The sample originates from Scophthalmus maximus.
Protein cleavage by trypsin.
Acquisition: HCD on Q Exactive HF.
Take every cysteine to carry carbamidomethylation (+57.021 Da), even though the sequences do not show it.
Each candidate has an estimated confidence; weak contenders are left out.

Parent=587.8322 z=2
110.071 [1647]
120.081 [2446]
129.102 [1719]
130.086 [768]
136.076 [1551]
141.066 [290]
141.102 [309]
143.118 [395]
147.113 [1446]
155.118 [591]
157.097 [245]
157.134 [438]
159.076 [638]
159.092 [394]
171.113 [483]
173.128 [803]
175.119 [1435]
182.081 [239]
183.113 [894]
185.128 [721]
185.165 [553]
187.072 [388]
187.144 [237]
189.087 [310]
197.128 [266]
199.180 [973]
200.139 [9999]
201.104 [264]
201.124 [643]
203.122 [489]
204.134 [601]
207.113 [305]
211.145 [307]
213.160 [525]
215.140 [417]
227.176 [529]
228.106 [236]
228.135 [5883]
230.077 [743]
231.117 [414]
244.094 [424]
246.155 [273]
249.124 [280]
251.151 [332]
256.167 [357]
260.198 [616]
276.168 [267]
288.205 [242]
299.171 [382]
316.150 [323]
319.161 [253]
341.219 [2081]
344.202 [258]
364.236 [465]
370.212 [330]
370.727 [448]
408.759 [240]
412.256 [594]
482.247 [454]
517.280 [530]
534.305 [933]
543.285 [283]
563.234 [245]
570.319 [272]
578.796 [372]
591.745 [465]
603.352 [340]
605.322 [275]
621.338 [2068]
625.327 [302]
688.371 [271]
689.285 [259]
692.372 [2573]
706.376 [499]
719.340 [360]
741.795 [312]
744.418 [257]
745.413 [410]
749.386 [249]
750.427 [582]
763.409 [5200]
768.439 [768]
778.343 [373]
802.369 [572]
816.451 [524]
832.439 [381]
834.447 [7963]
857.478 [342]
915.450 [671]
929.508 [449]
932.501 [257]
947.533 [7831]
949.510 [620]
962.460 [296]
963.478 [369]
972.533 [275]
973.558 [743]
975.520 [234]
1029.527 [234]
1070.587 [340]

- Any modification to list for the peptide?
  No, none to report.

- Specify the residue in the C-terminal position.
  Arginine, i.e. R.

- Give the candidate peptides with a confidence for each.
  NILAAASPYVR 0.99

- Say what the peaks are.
  immonium Y 136.076; internal AS-H2O 141.066; internal LA-CO 157.134; internal AS 159.076; y1 175.119; internal LA 185.128; internal IL-CO 199.180; a2 200.139; internal IL 227.176; b2 228.135; internal LAA 256.167; b3 341.219; b4 412.256; y4-NH3 517.280; y4 534.305; y5 621.338; y6 692.372; y7 763.409; y8 834.447; y9 947.533

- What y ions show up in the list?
  y1, y4, y5, y6, y7, y8 and y9.

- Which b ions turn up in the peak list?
  b2, b3 and b4.

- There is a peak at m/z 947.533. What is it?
  m/z 947.533 is labelled y9, which refers to the last 9 residues (LAAASPYVR), charge 1+.